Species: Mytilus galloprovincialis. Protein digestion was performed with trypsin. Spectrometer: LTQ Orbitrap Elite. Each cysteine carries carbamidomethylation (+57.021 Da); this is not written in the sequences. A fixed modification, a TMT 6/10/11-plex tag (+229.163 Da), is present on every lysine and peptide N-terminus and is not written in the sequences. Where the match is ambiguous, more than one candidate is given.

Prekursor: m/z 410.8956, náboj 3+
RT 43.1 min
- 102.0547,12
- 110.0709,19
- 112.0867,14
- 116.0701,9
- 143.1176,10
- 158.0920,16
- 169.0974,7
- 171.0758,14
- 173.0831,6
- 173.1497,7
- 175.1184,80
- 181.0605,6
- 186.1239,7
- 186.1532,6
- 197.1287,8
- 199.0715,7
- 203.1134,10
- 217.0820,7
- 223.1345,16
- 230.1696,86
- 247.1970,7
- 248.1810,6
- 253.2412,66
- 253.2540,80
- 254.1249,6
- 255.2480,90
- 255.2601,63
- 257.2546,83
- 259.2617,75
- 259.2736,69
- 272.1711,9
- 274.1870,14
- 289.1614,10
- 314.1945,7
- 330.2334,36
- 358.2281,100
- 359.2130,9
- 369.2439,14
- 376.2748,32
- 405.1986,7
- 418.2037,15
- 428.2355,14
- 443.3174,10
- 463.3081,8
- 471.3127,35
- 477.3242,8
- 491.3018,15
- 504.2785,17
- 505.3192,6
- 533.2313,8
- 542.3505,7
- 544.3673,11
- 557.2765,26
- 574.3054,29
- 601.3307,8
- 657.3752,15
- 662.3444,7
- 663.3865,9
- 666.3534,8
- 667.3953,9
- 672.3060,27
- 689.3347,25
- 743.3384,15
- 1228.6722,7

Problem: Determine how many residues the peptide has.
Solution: The peptide is 8 residues long.

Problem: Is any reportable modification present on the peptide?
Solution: Yes; deamidation on N4.

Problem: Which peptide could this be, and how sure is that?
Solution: QLAN[Deamidated]ENRR
Certainty: almost certain
Alternatives: none

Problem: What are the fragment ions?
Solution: 175.1184 = y1, 223.1345 = y3^2, 574.3054 = y4, 689.3347 = y5, 358.2281 = b1, 471.3127 = b2, 542.3505 = b3, 657.3752 = b4, 158.0920 = y1-NH3, 314.1945 = y2-NH3, 428.2355 = y3-NH3, 557.2765 = y4-NH3, 672.3060 = y5-NH3, 743.3384 = y6-NH3, 330.2334 = a1, 443.3174 = a2, 102.0547 = immonium E, 112.0867 = immonium R-NH3, 230.1696 = cleaved tag

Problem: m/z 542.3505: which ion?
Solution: That peak, m/z 542.3505, is b3: the first 3 residues (QLA), charge 1+.

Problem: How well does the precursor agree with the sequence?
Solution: Error -2.4 ppm vs. calculated m/z 410.8966.

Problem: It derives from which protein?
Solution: ZP domain-containing protein (MGAL_10B052630, A0A8B6FDI6), residues 293 to 300.

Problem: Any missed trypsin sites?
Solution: 1 skipped, after R7.